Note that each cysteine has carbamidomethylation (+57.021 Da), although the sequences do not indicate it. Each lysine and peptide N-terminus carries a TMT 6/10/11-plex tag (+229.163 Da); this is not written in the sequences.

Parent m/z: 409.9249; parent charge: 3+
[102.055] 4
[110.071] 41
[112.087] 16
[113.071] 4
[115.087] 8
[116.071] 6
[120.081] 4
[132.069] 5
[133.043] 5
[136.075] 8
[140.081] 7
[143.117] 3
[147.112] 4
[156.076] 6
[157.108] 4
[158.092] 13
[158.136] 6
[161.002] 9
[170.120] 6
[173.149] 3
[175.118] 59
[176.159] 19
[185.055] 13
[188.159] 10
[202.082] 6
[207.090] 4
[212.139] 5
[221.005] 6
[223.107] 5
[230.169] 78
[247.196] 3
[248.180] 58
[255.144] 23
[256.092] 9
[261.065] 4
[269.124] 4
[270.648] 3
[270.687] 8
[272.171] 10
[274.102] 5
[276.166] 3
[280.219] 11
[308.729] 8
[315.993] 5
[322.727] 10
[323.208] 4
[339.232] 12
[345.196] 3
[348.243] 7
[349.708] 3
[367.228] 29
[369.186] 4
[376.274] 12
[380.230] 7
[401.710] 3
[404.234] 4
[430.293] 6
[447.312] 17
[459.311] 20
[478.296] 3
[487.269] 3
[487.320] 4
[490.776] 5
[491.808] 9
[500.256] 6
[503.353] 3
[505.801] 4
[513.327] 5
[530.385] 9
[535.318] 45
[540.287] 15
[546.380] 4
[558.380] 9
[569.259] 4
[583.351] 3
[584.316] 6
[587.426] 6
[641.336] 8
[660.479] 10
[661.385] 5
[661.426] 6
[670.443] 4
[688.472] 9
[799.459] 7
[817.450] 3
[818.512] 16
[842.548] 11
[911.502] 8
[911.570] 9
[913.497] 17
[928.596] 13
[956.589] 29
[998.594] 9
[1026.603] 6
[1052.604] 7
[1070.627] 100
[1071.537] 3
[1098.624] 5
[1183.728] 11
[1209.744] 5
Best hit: KTPGNPR
Match confidence: 0.95
Modifications: only the fixed ones
Elemental formula: C48[13C]8H96N14[15N]2O14
Mass error: +2.3 ppm
Backbone bonds with an ion: 5 of 6
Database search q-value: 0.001
Measured neutral mass: 1226.753 Da
Assigned peaks: 230.169 [cleaved tag], 175.118 [y1], 956.589 [b5], 255.144 [y2-NH3], 112.087 [R-NH3 immonium], 540.287 [y5], 928.596 [a5], 158.092 [y1-NH3], 842.548 [b4], 272.171 [y2], 660.479 [a2], 688.472 [b2], 641.336 [y6], 587.426 [b1], 157.108 [y1-H2O], 369.186 [y3-NH3], 270.648 [y5 2+]

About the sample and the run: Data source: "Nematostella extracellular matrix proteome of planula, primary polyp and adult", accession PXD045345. Species sampled: Nematostella vectensis. Conditions of this sample: material: decellularized mesoglea (extracellular matrix). The peptides come from proteins digested with trypsin. The instrument was Q Exactive.